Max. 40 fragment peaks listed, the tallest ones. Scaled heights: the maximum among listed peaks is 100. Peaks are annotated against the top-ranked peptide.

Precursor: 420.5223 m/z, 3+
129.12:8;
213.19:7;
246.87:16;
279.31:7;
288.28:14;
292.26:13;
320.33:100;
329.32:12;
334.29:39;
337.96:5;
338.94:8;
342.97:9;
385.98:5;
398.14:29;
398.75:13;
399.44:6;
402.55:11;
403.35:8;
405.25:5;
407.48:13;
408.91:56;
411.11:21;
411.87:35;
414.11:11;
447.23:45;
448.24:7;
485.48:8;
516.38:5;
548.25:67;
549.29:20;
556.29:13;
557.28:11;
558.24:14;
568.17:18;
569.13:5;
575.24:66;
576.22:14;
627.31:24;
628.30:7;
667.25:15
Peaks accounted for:
129.12  y1-H2O+
279.31  y5-H2O++
288.28  y5++
334.29  b6-H2O++ or y9+++
337.96  y6++
398.14  b3+
407.48  b7++
447.23  y4+
448.24  y4+ iso1
548.25  b10-H2O++
568.17  b5-H2O+
569.13  b5-H2O+ iso1
575.24  y5+
576.22  y5+ iso1
667.25  b6-H2O+
Hits:
1. EMHGMVQDQGK | 99%
Monoisotopic mass: 1258.5434 Da
Intensity explained: 45%
Bond coverage: 4 of 10

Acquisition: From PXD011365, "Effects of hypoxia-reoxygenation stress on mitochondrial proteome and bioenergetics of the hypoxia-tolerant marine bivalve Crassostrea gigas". Source species: Magallana gigas. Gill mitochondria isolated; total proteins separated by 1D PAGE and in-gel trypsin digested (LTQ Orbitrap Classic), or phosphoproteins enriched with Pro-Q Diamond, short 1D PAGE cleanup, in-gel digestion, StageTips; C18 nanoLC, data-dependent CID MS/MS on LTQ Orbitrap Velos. Sample details: material: gill mitochondria; extract: phosphoprotein-enriched mitochondrial proteins. The peptides come from proteins digested with trypsin. Fragment m/z values are accurate only to about 0.5.